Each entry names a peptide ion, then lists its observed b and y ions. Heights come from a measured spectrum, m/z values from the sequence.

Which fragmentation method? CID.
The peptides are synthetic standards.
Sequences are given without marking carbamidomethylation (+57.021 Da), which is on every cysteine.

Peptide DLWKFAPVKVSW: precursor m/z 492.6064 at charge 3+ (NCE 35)
<peaks>
[205.10] 200 <y1>
[229.12] 1000 <b2>
[345.68] 200 <b5++>
[358.21] 8501 <y6++>
[381.20] 3301 <b6++>
[393.73] 500 <y7++>
[415.20] 500 <b3>
[429.73] 500 <b7++>
[467.26] 200 <y8++>
[479.26] 1200 <b8++>
[519.29] 500 <y4>
[531.31] 500 <y9++>
[543.29] 300 <b4>
[592.84] 200 <b10++>
[618.36] 600 <y5>
[624.35] 10000 <y10++>
[636.36] 800 <b11++>
[690.36] 500 <b5>
[715.41] 3601 <y6>
[761.40] 2700 <b6>
[786.45] 200 <y7>
</peaks>

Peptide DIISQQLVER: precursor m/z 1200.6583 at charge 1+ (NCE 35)
<peaks>
[516.31] 200 <y4>
[557.29] 200 <b5>
[644.37] 200 <y5>
[685.35] 500 <b6>
[772.43] 200 <y6>
[798.44] 500 <b7>
[859.46] 300 <y7>
[897.50] 200 <b8>
[972.55] 300 <y8>
[1026.55] 100 <b9>
[1085.63] 10000 <y9>
</peaks>

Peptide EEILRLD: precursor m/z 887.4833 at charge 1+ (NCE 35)
<peaks>
[259.09] 200 <b2>
[372.18] 600 <b3>
[403.23] 300 <y3>
[485.26] 200 <b4>
[516.31] 400 <y4>
[629.40] 8701 <y5>
[641.36] 9600 <b5>
[754.45] 10000 <b6>
[758.44] 5298 <y6>
</peaks>

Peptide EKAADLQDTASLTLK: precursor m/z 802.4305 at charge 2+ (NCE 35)
<peaks>
[258.14] 769 <b2>
[260.20] 385 <y2>
[329.18] 1154 <b3>
[361.24] 1538 <y3>
[400.22] 769 <b4>
[474.33] 769 <y4>
[515.25] 2307 <b5>
[561.36] 1923 <y5>
[628.33] 1154 <b6>
[632.40] 1538 <y6>
[729.38] 769 <b14++>
[733.45] 5771 <y7>
[737.91] 4614 <y14++>
[756.39] 1154 <b7>
[848.47] 6152 <y8>
[871.42] 2307 <b8>
[976.53] 7310 <y9>
[1043.50] 769 <b10>
[1089.61] 10000 <y10>
[1204.64] 6152 <y11>
[1243.62] 769 <b12>
[1275.68] 4614 <y12>
[1344.66] 769 <b13>
[1346.72] 6924 <y13>
[1457.75] 769 <b14>
</peaks>

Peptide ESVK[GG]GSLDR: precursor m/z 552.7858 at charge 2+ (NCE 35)
<peaks>
[175.12] 1700 <y1>
[279.65] 200 <b4++>
[290.15] 1600 <y2>
[316.15] 200 <b3>
[395.21] 6099 <y6++>
[403.23] 1801 <y3>
[444.75] 5601 <y7++>
[488.26] 1300 <y8++>
[490.26] 1899 <y4>
[547.28] 10000 <y5>
[558.29] 400 <b4>
[615.31] 300 <b5>
[702.34] 200 <b6>
[789.42] 3101 <y6>
[815.43] 300 <b7>
[888.49] 300 <y7>
[930.45] 600 <b8>
</peaks>